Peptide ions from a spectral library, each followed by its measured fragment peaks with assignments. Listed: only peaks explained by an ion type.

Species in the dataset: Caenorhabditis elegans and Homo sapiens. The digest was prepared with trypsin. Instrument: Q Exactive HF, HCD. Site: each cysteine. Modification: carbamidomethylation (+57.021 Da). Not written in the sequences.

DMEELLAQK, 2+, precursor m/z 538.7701
• 84.045,7 "imm(E-H2O)"
• 84.081,9 "imm(K-NH3)"
• 86.097,48 "imm(L/I)"
• 88.040,9 "a1"
• 101.072,7 "imm(Q)"
• 102.056,10 "imm(E)"
• 104.053,8 "imm(M)"
• 129.102,20 "y1-H2O"
• 130.087,19 "y1-NH3"
• 147.113,24 "y1"
• 185.128,5 "LA internal"
• 200.104,7 "AQ internal"
• 215.139,7 "EL-CO internal"
• 219.080,100 "a2"
• 229.064,5 "b2-H2O"
• 231.097,4 "EE-CO internal"
• 243.134,7 "EL internal"
• 247.075,26 "b2"
• 257.161,11 "y2-H2O"
• 258.144,15 "y2-NH3"
• 259.091,11 "EE internal"
• 275.172,17 "y2"
• 329.183,4 "y3-NH3"
• 346.208,31 "y3"
• 354.166,8 "EEL-H2O internal"
• 372.175,12 "EEL internal"
• 376.119,8 "b3"
• 459.294,16 "y4"
• 572.376,14 "y5"
• 701.422,14 "y6"
• 830.469,15 "y7"
Conf.: 99%

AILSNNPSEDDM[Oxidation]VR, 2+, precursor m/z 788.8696
• 157.134,100 "a2"
• 175.119,47 "y1"
• 185.129,92 "b2"
• 298.213,14 "b3"
• 315.167,8 "LSN internal"
• 357.222,8 "y3-CH4SO"
• 482.706,13 "y8++"
• 779.859,10 "prec-H2O++"
• 780.329,9 "y6"
• 867.356,9 "y7"
• 900.403,49 "y8-CH4SO"
• 964.401,54 "y8"
• 1014.456,13 "y9-CH4SO"
• 1078.448,15 "y9"
• 1215.525,13 "y11-CH4SO"
• 1279.538,11 "y11"
• 1392.601,7 "y12"
Conf.: 99%

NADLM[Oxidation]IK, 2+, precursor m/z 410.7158
• 84.081,35 "imm(K-NH3)"
• 86.097,100 "imm(L/I)"
• 87.056,47 "a1"
• 88.040,48 "imm(D)"
• 129.103,49 "y1-H2O"
• 130.087,35 "y1-NH3"
• 147.113,70 "y1"
• 158.093,59 "a2"
• 169.060,9 "b2-NH3"
• 186.088,20 "b2"
• 260.197,28 "y2"
• 376.154,8 "DLM[Oxidation] internal"
• 407.232,16 "y3"
• 456.320,11 "y4-CH4SO"
• 520.316,21 "y4"
• 571.347,16 "y5-CH4SO"
• 635.342,14 "y5"
Conf.: 99%

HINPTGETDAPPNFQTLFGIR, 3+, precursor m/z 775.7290
• 175.119,14 "y1"
• 184.109,3 "NP-CO internal"
• 187.071,7 "GE internal"
• 195.112,2 "PP internal"
• 212.103,16 "NP internal"
• 217.081,8 "TD internal"
• 223.155,11 "a2"
• 251.150,11 "b2"
• 270.108,4 "TGE-H2O internal"
• 288.119,4 "TGE internal"
• 301.657,4 "b6-H2O++"
• 309.156,11 "PPN internal"
• 328.197,2 "y3-NH3"
• 345.224,12 "y3"
• 347.182,28 "b3-H2O"
• 359.170,6 "PNF internal"
• 365.193,18 "b3"
• 375.183,3 "b7++"
• 416.702,4 "b8-H2O++"
• 474.215,4 "b9-H2O++"
• 487.229,3 "PNFQ internal"
• 492.294,14 "y4"
• 545.281,5 "b5-H2O"
• 563.296,13 "b5"
• 584.286,5 "PPNFQ internal"
• 588.318,3 "y10-NH3++"
• 596.828,19 "y10++"
• 601.247,7 "PTGETD internal"
• 605.378,10 "y5"
• 620.317,10 "b6"
• 636.843,10 "y11-NH3++"
• 645.355,100 "y11++"
• 706.426,22 "y6"
• 749.359,16 "b7"
• 832.397,3 "b8-H2O"
• 834.486,19 "y7"
• 947.420,4 "b9-H2O"
• 965.432,27 "b9"
• 981.554,17 "y8"
• 1008.475,10 "a10"
• 1018.460,7 "b10-H2O"
• 1036.470,39 "b10"
• 1095.596,16 "y9"
• 1175.625,8 "y10-NH3"
• 1192.649,63 "y10"
• 1272.678,5 "y11-NH3"
• 1289.701,29 "y11"
Conf.: 99%

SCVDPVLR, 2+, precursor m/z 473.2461
• 70.066,9 "imm(P)"
• 72.082,37 "imm(V)"
• 86.097,100 "imm(L/I)"
• 112.087,4 "imm(R-NH3)"
• 158.092,5 "y1-NH3"
• 175.119,46 "y1"
• 220.076,10 "a2"
• 248.071,23 "b2"
• 288.203,4 "y2"
• 312.155,4 "VDP internal"
• 467.294,4 "y4-NH3"
• 484.325,63 "y4"
• 599.354,12 "y5"
• 698.424,12 "y6"
Conf.: 95%